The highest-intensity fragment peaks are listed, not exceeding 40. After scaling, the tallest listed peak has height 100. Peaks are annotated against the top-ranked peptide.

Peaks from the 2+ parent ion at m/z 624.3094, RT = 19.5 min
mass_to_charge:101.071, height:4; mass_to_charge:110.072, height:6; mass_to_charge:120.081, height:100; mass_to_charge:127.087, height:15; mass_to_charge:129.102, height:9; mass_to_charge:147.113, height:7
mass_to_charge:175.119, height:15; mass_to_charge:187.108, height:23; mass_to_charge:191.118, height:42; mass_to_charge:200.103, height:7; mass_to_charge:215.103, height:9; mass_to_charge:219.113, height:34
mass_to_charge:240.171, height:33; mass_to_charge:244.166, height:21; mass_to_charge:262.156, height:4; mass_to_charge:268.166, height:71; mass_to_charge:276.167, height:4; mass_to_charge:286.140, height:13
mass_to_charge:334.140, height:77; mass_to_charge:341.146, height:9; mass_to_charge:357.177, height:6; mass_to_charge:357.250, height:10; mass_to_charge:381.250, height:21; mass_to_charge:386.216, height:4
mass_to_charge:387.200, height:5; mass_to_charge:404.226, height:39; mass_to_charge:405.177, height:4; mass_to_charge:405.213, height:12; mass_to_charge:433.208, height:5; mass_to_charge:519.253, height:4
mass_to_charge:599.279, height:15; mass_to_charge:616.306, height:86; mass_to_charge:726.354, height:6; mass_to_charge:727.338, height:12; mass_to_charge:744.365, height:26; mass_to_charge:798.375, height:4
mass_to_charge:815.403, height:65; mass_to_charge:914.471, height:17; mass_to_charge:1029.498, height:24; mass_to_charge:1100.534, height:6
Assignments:
Imm-Q	101.071
Imm-F	120.081
y1	175.119
internal-DV-28	187.108
a2	191.118
internal-AQ	200.103
internal-DV	215.103
b2	219.113
y2	276.167
internal-ADV	286.140
b3	334.140
internal-QPD	341.146
internal-ADVA	357.177
y3-18	386.216
y3-17	387.200
y3	404.226
a4	405.213
b4	433.208
y4	519.253
y5-17	599.279
y5	616.306
y6-18	726.354
y6-17	727.338
y6	744.365
y7-17	798.375
y7	815.403
y8	914.471
y9	1029.498
y10	1100.534
Candidate sequences:
1) FADVAQPDQTR (firm)
Chemical formula: C53H82N16O19
Calculated mass: 1246.5942 Da
Mass error: +8.0 ppm
Share of listed intensity explained: 77%
Protein match: rRNA 2'-O-methyltransferase fibrillarin (FBL, P22087)
Species: Homo sapiens
Measured neutral mass: 1246.604 Da

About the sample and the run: The origin of the sample is Homo sapiens. The sample: clinical group: histologically normal; time: adult; material: CD4+ T cells; extract: basic reversed-phase peptide fractionation; method: basic reversed-phase fractionation, LTQ Orbitrap Velos; fraction: 18. MS2 fragmentation method: HCD.